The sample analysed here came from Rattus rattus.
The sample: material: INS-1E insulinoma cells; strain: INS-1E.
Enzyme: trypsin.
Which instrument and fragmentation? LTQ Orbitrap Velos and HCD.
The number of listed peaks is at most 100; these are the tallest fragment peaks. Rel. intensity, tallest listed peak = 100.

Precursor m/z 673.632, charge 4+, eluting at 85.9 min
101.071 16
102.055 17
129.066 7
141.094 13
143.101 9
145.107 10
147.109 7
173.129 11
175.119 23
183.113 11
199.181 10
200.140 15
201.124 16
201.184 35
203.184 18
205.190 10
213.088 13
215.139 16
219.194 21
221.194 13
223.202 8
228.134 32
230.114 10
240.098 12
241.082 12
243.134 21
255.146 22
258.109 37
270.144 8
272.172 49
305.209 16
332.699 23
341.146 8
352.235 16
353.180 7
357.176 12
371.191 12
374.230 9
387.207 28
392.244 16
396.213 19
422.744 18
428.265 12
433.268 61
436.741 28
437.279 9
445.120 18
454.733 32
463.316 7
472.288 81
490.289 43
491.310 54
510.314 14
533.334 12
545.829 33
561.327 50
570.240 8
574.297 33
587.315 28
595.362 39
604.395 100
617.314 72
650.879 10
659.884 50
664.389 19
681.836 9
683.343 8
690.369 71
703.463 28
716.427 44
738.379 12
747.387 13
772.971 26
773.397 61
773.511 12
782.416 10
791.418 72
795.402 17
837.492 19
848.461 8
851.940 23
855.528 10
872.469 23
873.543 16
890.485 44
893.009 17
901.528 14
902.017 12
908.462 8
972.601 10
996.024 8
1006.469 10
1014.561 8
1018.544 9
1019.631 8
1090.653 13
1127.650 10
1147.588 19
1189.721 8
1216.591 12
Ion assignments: 175.119 -> y1 | 272.172 -> y2 | 472.288 -> y4 | 587.315 -> y5 | 510.314 -> y6^2 | 1090.653 -> y7 | 545.829 -> y7^2 | 1189.721 -> y8 | 595.362 -> y8^2 | 659.884 -> y9^2 | 716.427 -> y10^2 | 772.971 -> y11^2 | 837.492 -> y12^2 | 901.528 -> y13^2 | 433.268 -> b1 | 490.289 -> b2 | 561.327 -> b3 | 690.369 -> b4 | 791.418 -> b5 | 890.485 -> b6 | 1018.544 -> b7 | 1147.588 -> b8 | 255.146 -> y2-NH3 | 228.134 -> y4-NH3^2 | 650.879 -> y9-H2O^2 | 893.009 -> y13-NH3^2 | 773.397 -> b5-H2O | 872.469 -> b6-H2O | 533.334 -> a3 | 129.066 -> internal GA | 173.129 -> internal TV-CO | 183.113 -> internal TV-H2O | 201.124 -> internal TV | 215.139 -> internal EL-CO | 230.114 -> internal QE-CO | 240.098 -> internal QE-H2O | 243.134 -> internal EL | 258.109 -> internal QE | 353.180 -> internal QEL-H2O | 357.176 -> internal VQE | 371.191 -> internal QEL | 101.071 -> Imm-Q | 102.055 -> Imm-E | 305.209 -> intact tag | 902.017 -> y13^2 isotope
Match: (itraq8)-QGAETVQELLEVAK(itraq8)DSIPR
Estimated confidence: very high
Modified residues: an iTRAQ 8-plex tag on the N-terminus and an iTRAQ 8-plex tag on K14 | Elemental formula: C103[13C]14H199N31[15N]2O38 | Calculated mass: 2690.5064 Da | Matched intensity: 56% | Cleavages seen: 17 of 18 | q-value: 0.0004 | Protein: Ectonucleoside triphosphate diphosphohydrolase 5 (Entpd5, Q6P6S9) | Protein positions: 98-116 | Observed mass: 2690.499 Da